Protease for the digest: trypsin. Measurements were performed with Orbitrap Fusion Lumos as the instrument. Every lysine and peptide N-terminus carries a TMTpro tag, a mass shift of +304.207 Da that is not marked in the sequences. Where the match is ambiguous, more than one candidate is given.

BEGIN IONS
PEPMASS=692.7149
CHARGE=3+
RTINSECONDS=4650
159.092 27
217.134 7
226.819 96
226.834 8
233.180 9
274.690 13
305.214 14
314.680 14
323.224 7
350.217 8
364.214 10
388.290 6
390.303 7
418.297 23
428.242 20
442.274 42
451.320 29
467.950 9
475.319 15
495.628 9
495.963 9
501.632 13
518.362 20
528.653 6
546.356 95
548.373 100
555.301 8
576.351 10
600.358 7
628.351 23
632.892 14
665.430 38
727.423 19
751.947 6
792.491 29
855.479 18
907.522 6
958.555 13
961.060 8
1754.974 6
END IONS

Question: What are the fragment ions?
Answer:
mz,ion
159.09,W immonium
274.69,y2++
305.21,intact tag
314.68,b2++
364.21,b3++
428.24,b4++
442.27,b1
451.32,y1
548.37,y2
600.36,a2
628.35,b2
727.42,b3
792.49,y4
855.48,b4
907.52,y5

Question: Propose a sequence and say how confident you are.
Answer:
* HWVQWQDPFPK: 99%

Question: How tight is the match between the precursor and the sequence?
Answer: The theoretical m/z is 692.7152, which gives an error of -0.5 ppm.